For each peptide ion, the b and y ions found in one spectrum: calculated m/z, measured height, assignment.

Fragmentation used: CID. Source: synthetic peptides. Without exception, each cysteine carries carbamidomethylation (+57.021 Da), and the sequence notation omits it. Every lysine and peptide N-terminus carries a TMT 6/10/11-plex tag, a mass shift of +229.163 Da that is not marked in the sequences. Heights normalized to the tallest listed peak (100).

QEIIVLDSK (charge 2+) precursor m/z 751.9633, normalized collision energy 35
358.23	12	b1
376.28	11	y1
463.31	100	y2
487.27	35	b2
573.35	1	y8^2+
578.33	19	y3
600.36	41	b3
691.42	26	y4
713.44	36	b4
790.49	28	y5
812.51	29	b5
903.57	28	y6
925.59	15	b6
1016.66	19	y7
1040.62	74	b7
1127.65	6	b8
1145.70	16	y8

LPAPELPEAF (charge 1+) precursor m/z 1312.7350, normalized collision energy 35
440.31	3	b2
463.22	15	y4
511.34	26	b3
576.30	5	y5
608.40	1	b4
737.44	65	b5
802.40	36	y7
850.52	100	b6
873.44	2	y8
947.58	3	b7
970.49	80	y9
1076.62	35	b8
1147.66	56	b9

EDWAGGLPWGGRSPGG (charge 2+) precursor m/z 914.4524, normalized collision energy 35
317.15	1	y4
359.21	11	b1
473.25	9	y5
474.24	78	b2
530.27	4	y6
587.29	14	y7
660.32	21	b3
731.36	21	b4
756.38	41	b12^2+
773.37	6	y8
788.38	14	b5
799.90	20	b13^2+
845.40	48	b6
848.43	3	b14^2+
870.42	100	y9
876.94	10	b15^2+
958.48	72	b7
983.51	9	y10
1040.53	14	y11
1055.54	4	b8
1097.55	41	y12
1168.59	30	y13
1241.62	10	b9
1298.64	4	b10
1354.67	96	y14
1355.66	12	b11
1469.69	18	y15
1598.79	5	b13

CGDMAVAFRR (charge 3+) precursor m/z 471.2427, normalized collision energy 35
175.12	10	y1
275.17	3	y4^2+
324.70	4	y5^2+
331.22	1	y2
360.22	3	y6^2+
390.20	2	b1
425.74	100	y7^2+
447.22	2	b2
478.29	3	y3
511.76	3	y9^2+
549.33	12	y4
562.25	49	b3
619.30	21	b9^2+
648.39	3	y5
693.29	13	b4
764.33	17	b5
863.40	2	b6
934.43	1	b7

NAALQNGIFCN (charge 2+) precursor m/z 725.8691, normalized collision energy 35
293.09	17	y2
344.21	5	b1
415.25	5	b2
440.16	56	y3
486.29	20	b3
553.24	2	y4
599.37	32	b4
610.27	12	y5
841.47	12	b6
852.37	15	y7
898.49	5	b7
965.45	15	y8
1011.58	100	b8
1036.49	2	y9
1158.65	32	b9

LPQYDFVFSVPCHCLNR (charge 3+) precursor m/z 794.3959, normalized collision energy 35
343.25	6	b1
350.17	2	y5^2+
402.25	2	y3
430.19	2	y6^2+
478.71	14	y7^2+
528.25	4	y8^2+
562.28	7	y4
568.37	11	b3
571.76	2	y9^2+
645.30	9	y10^2+
694.83	3	y11^2+
699.34	9	y5
731.43	6	b4
768.37	9	y12^2+
846.46	35	b5
859.37	5	y6
910.46	2	b13^2+
956.42	100	y7
990.47	2	b14^2+
993.52	29	b6
1019.97	3	y16^2+
1047.01	1	b15^2+
1055.49	6	y8
1092.59	19	b7
1104.03	2	b16^2+
1142.52	8	y9
1239.66	2	b8
1289.59	5	y10
1326.69	2	b9
1425.76	3	b10

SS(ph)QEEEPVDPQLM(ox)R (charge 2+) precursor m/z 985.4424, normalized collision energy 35
484.20	2	b2
612.26	2	b3
660.35	100	y5
741.30	6	b4
743.85	1	y12^2+
775.38	4	y6
827.34	2	y13^2+
870.34	12	b5
874.45	1	y7
971.50	17	y8
999.39	22	b6
1100.54	6	y9
1195.51	12	b8
1229.58	4	y10
1310.54	82	b9
1358.63	2	y11
1486.68	2	y12
1795.77	1	b13